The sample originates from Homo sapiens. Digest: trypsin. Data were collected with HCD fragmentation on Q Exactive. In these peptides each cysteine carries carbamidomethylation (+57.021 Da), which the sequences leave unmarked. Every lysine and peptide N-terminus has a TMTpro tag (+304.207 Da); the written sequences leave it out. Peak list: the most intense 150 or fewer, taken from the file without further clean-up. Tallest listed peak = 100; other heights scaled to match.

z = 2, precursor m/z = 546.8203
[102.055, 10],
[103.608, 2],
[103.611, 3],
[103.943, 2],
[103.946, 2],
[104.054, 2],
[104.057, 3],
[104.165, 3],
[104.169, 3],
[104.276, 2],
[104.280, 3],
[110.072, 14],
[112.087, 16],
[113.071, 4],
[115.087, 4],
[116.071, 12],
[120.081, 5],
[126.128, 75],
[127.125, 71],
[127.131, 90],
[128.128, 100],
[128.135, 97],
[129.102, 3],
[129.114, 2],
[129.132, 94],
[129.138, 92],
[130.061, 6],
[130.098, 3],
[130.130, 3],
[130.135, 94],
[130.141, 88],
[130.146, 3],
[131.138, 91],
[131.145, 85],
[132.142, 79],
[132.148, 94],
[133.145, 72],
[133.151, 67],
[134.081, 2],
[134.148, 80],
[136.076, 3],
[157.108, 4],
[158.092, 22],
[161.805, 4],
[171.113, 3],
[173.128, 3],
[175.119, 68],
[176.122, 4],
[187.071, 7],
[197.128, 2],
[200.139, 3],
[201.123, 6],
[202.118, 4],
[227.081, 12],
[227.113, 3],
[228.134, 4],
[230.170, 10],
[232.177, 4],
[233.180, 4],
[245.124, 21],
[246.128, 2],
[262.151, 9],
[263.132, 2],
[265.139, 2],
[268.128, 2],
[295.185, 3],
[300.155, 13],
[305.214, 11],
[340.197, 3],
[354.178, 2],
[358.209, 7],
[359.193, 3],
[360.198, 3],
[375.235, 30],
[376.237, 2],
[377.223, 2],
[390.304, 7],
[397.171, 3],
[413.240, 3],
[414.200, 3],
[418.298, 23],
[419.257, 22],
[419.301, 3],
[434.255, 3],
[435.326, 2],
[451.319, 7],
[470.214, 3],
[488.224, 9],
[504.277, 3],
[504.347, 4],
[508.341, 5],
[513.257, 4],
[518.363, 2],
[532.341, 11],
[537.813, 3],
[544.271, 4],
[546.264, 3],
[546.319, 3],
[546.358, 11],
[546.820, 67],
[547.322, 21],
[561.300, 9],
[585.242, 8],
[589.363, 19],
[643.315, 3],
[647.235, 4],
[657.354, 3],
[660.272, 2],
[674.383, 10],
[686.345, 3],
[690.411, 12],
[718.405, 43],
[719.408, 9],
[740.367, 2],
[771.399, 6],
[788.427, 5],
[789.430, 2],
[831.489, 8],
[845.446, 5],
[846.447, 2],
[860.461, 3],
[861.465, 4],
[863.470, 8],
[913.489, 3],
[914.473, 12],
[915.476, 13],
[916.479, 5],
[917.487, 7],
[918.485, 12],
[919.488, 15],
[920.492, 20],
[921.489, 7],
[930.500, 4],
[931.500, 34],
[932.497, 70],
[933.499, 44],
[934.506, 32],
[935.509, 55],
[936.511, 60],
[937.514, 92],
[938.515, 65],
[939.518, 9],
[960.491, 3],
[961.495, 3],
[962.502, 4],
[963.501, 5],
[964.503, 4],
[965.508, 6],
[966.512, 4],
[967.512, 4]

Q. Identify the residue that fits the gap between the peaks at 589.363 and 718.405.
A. The step is 129.042; glutamate (E) has residue mass 129.043 and matches it.

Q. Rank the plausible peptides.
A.
1. NLGELSR | 99%

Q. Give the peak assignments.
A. 175.119 is y(1) | 262.151 is y(2) | 375.235 is y(3) | 504.277 is y(4) | 561.300 is y(5) | 674.383 is y(6) | 419.257 is b(1) | 532.341 is b(2) | 589.363 is b(3) | 718.405 is b(4) | 831.489 is b(5) | 157.108 is y(1)-18 | 158.092 is y(1)-17 | 245.124 is y(2)-17 | 358.209 is y(3)-17 | 544.271 is y(5)-17 | 657.354 is y(6)-17 | 504.347 is a(2) | 690.411 is a(4) | 537.813 is precursor-18^2 | 546.820 is precursor^2 | 300.155 is LGE internal | 413.240 is LGEL internal | 102.055 is imm E | 112.087 is imm R-17 | 129.114 is imm R | 305.214 is intact tag | 126.128 is tag reporter | 127.125 is tag reporter | 127.131 is tag reporter | 128.128 is tag reporter | 128.135 is tag reporter | 129.132 is tag reporter | 129.138 is tag reporter | 130.130 is tag reporter | 130.135 is tag reporter | 130.141 is tag reporter | 130.146 is tag reporter | 131.138 is tag reporter | 131.145 is tag reporter | 132.142 is tag reporter | 132.148 is tag reporter | 133.145 is tag reporter | 133.151 is tag reporter | 134.148 is tag reporter | 176.122 is y(1) isotope | 246.128 is y(2)-17 isotope | 376.237 is y(3) isotope | 547.322 is precursor^2 isotope | 719.408 is b(4) isotope

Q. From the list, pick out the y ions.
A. y1, y2, y3, y4, y5 and y6.

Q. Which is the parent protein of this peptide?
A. Myelin basic protein (MBP, P02686), residues 31 to 37.

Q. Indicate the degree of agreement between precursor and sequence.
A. Compared with the calculated m/z (546.8203), the error amounts to +0.1 ppm.